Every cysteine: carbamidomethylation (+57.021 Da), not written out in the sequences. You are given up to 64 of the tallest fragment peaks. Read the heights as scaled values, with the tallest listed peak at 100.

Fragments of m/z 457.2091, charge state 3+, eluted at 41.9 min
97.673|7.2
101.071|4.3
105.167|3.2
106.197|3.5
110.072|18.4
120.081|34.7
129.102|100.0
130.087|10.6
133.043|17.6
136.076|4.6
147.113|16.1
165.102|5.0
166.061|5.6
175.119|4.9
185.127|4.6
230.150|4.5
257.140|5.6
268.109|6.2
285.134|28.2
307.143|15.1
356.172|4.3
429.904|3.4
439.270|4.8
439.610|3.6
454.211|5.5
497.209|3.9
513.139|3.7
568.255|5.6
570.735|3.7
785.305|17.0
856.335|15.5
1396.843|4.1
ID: TKFHAGCNFCK
Conf.: 99%
Mods: only the fixed ones
Mass error: -0.9 ppm
Cleavages seen: 8 of 10
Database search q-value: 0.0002
Residues the ladder does not order: T1-K2, G6-C7
Annotated peaks:
110.07: immonium H
120.08: immonium F
129.10: y1-H2O
130.09: y1-NH3
133.04: immonium C(cam)
147.11: y1
230.15: b2
257.14: int(FH-CO)
285.13: int(FH)
307.14: y2
356.17: int(FHA)
454.21: y3
497.21: y8^2+
568.26: y4
570.74: y9^2+
785.31: y6
856.34: y7

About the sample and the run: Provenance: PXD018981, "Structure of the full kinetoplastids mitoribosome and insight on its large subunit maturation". The study's record names Leishmania tarentolae and Trypanosoma cruzi cruzi. Protein cleavage by trypsin. Recorded on Q Exactive.